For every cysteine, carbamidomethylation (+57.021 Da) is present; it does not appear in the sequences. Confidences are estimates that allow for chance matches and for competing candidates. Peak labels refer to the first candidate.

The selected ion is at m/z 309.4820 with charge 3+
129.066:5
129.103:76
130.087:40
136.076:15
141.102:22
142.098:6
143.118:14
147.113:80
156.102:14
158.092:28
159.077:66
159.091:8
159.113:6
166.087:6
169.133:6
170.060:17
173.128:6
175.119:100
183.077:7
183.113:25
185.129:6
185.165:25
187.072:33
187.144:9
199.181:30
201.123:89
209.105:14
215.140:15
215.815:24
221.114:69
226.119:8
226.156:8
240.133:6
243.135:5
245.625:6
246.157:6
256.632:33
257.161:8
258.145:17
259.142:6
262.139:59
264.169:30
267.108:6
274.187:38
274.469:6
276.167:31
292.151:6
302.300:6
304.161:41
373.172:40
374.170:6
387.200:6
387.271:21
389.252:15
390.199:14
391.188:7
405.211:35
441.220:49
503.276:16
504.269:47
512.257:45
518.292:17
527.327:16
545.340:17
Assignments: 175.119 y_1 +R, 304.161 y_2 +E, 441.220 y_3 +H, 221.114 y_3++, 512.257 y_4 +A, 256.632 y_4++, 292.151 y_5++ +A, 158.092 y_1-NH3, 201.123 a_2
Candidate: DLDAAHER
Confidence: 0.99
PTMs: none; Mass error: -1.3 ppm; Bonds covered: 5 of 7; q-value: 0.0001; From protein: Synemin (Synm, Q70IV5); Protein positions: 143-150; Residues the ladder does not order: D1-D3

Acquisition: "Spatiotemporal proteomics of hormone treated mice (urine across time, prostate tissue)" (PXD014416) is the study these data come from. The sample was taken from Mus musculus. The sample: material: prostate; treatment: untreated; time: 8 weeks. Proteins were digested with trypsin. Fragmentation was carried out by HCD, with Q Exactive as the instrument.